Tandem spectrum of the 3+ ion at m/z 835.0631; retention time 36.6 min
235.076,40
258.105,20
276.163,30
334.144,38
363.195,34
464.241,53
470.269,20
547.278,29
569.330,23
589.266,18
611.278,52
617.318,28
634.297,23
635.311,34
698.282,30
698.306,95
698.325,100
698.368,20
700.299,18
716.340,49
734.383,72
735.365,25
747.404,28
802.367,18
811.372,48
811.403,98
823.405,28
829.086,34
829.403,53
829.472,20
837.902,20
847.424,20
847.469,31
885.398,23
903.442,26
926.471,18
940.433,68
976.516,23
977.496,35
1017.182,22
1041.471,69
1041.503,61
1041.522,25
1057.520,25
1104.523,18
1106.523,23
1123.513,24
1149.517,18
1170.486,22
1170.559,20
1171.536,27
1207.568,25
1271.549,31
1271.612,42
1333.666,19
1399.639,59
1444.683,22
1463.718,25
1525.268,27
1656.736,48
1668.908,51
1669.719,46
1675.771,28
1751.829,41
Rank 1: M(ox)SVSTLVLQEGATETEISM(ox)TSTR (prob. 99%)
Formula: C101H175N27O42S2
Precursor error: -6.2 ppm
Matched intensity: 47%
Source protein: Protein AMBP (Ambp, Q07456)
Protein positions: 62-84
Protein's organism: Mus musculus
Precursor neutral mass: 2502.167 Da
Residues whose order the peaks leave open: M1-S2, S4-L6, Q9-E10, G11-T13, T22-R23
Marked peaks:
mz,ion
811.403,y7+
698.306,y6+
734.383,b7+
940.433,y8+
1041.503,y9+
1399.639,y13+
464.241,y4+
829.403,precursor-NH3+++
611.278,y5+
1656.736,y15+
1751.829,y16-H2O+
235.076,b2+
334.144,b3+
977.496,y9-CH4SO+
635.311,b6+
363.195,y3+
847.469,b8+
276.163,y2+
747.404,y7-CH4SO+
1675.771,b16-NH3+
885.398,y16++
1444.683,b14-H2O+
1333.666,b13+

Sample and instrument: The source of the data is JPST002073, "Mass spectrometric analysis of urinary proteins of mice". Taxonomy: Mus musculus. Recorded for this sample: material: urine. enzyme=trypsin. The mass spectrometer was TripleTOF 5600.